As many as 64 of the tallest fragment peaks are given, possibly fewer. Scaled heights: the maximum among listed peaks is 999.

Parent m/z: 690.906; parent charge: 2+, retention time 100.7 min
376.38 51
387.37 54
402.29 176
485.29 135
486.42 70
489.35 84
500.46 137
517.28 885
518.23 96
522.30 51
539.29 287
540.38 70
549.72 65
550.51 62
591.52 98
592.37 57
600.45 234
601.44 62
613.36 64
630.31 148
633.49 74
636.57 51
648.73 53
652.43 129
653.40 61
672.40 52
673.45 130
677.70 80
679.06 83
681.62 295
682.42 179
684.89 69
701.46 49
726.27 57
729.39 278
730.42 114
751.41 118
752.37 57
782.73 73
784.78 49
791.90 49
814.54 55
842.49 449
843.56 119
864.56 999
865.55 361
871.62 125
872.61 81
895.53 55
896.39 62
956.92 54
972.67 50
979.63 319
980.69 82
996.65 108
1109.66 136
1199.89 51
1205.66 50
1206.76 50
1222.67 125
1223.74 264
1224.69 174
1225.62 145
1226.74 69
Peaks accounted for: 539.29 -> y5 | 652.43 -> y6 | 751.41 -> y7 | 376.38 -> y7 2+ | 864.56 -> y8 | 979.63 -> y9 | 402.29 -> b2 | 517.28 -> b3 | 630.31 -> b4 | 729.39 -> b5 | 842.49 -> b6 | 996.65 -> b8 | 1109.66 -> b9 | 1206.76 -> b10 | 522.30 -> y5-NH3 | 489.35 -> a3 | 701.46 -> a5 | 814.54 -> a6 | 518.23 -> b3 M+1 | 540.38 -> y5 M+1 | 653.40 -> y6 M+1 | 730.42 -> b5 M+1 | 752.37 -> y7 M+1 | 843.56 -> b6 M+1 | 865.55 -> y8 M+1 | 980.69 -> y9 M+1
Peptide call: [+229.1629]-GDDLVLPGLPR
Confidence in the match: 99%
Chemical formula: C59[13C]4H106N15[15N]O18
Theoretical neutral mass: 1379.7976 Da
Matched intensity: 59%
Bonds covered: 8 of 10
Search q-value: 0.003
From protein: Leucine-rich melanocyte differentiation-associated protein (LRMDA, Q9H2I8)
Location: 38-48
Protein's organism: Homo sapiens
Precursor neutral mass: 1379.797 Da
Peptide ends: one end was not made by the enzyme

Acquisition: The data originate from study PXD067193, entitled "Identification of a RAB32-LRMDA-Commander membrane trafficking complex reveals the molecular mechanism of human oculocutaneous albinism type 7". The sample comes from Homo sapiens. The sample: material: GFP-trap pulldown from cultured cells; treatment: GFP-trap pull-down; method: TMT 10plex, high-pH fractionated, SPS-MS3, Proteome Discoverer result file. The protein sample was treated with trypsin for digestion. The fragments were produced by CID. Low-resolution MS/MS; allow 0.5 m/z on fragment masses.